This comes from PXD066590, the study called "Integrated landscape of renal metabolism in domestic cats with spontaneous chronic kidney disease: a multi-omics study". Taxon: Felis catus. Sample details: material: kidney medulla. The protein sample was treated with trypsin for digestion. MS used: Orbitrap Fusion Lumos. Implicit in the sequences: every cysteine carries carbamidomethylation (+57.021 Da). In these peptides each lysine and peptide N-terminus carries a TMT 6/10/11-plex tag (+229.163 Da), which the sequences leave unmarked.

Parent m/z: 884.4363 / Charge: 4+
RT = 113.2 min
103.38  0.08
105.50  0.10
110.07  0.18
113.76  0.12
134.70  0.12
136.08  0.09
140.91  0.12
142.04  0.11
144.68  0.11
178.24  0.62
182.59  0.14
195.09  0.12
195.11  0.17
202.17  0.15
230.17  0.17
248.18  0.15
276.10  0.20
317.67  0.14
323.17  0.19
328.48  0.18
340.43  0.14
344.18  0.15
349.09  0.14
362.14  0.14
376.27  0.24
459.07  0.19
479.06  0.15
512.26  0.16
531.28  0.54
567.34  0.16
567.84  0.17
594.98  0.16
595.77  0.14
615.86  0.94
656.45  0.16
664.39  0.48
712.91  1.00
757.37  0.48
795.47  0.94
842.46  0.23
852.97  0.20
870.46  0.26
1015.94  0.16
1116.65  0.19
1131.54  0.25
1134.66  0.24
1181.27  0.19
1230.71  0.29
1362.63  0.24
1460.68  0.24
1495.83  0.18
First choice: WDPELTCTEVQM[Oxidation]QSCPPPPQIPNAHK - good
PTMs: oxidation on M12
Theoretical neutral mass: 3533.7147 Da
Precursor error: +0.4 ppm
Explained intensity: 60%
Bonds covered: 11 of 25
Organism: Felis catus
Residues whose order the peaks leave open: W1-D2, P3-E4, T6-C7, T8-V10, Q11-C15, P19-I21, P22-H25
What each peak is: 712.91 -> y11++, 795.47 -> y5, 615.86 -> y9++, 531.28 -> b2, 664.39 -> y10++, 757.37 -> b4, 1230.71 -> y9, 870.46 -> b5, 1131.54 -> b7, 376.27 -> y1, 1460.68 -> b10, 842.46 -> a5, 276.10 -> int QM[Oxidation], 323.17 -> int PPQ, 1116.65 -> y8-NH3, 110.07 -> imm(H), 567.84 -> y8++ isotope, 195.11 -> int PP, 230.17 -> tag ion, 567.34 -> y8++, 344.18 -> int ELT